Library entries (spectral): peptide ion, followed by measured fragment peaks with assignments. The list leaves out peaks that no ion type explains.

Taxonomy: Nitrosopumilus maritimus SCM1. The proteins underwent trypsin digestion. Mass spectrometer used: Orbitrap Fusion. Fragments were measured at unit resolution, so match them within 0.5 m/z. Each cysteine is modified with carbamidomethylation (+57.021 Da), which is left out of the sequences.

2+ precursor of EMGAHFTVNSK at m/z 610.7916
129.13 919 y1-H2O
147.11 360 y1
216.16 222 y2-H2O
233.10 310 a2
234.14 278 y2
348.24 220 y3
389.18 203 b4
416.73 402 y7++
480.76 214 y9++
508.28 251 b5-H2O
546.34 327 y10++
548.32 232 y5
601.79 999 parent-H2O++
695.42 337 y6
832.43 293 y7
969.49 280 b9-H2O
Reliability: very strong

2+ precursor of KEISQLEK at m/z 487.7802
129.16 999 y1-H2O
147.13 486 y1
240.18 206 b2-H2O
258.12 208 b2
276.15 224 y2
371.19 113 b3
604.33 229 y5
717.48 352 y6
718.40 111 y6 M+1
828.45 131 b7
846.51 488 y7
847.56 167 y7 M+1
Reliability: very strong